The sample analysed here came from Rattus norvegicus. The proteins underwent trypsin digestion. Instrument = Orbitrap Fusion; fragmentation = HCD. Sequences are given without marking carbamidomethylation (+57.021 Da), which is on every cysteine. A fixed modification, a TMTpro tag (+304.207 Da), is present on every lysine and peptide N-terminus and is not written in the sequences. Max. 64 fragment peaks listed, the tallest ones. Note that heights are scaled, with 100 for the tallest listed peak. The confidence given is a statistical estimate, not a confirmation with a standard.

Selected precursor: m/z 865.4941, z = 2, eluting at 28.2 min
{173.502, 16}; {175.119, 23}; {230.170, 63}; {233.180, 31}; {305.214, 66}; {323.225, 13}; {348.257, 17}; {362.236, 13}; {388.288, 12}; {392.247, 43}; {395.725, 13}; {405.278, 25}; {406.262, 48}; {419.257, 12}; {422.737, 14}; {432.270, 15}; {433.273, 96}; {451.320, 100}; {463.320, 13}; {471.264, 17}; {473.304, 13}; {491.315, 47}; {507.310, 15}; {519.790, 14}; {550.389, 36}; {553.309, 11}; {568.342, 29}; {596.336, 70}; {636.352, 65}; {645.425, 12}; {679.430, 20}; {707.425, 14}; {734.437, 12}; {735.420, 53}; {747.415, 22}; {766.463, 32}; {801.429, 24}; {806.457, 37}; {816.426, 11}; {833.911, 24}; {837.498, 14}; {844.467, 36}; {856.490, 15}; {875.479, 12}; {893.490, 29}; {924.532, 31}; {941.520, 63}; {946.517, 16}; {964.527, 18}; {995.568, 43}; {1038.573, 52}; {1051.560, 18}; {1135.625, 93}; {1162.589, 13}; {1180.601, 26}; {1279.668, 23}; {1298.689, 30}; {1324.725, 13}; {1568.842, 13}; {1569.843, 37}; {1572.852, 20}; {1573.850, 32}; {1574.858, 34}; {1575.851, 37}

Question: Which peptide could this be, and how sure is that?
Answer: TTEVASASEVK 0.99

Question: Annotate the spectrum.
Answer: 305.214 whole tag, 406.262 b1, 419.257 y5^2, 451.320 y1, 507.310 b2, 550.389 y2, 636.352 b3, 679.430 y3, 707.425 a4, 735.420 b4, 766.463 y4, 806.457 b5, 837.498 y5, 856.490 precursor-H2O^2, 875.479 b6-H2O, 893.490 b6, 924.532 y6, 946.517 b7-H2O, 964.527 b7, 995.568 y7, 1051.560 b8, 1162.589 b9-H2O, 1180.601 b9, 1279.668 b10, 1324.725 y10

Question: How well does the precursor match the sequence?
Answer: The error is -1.1 ppm relative to the theoretical m/z of 865.4950.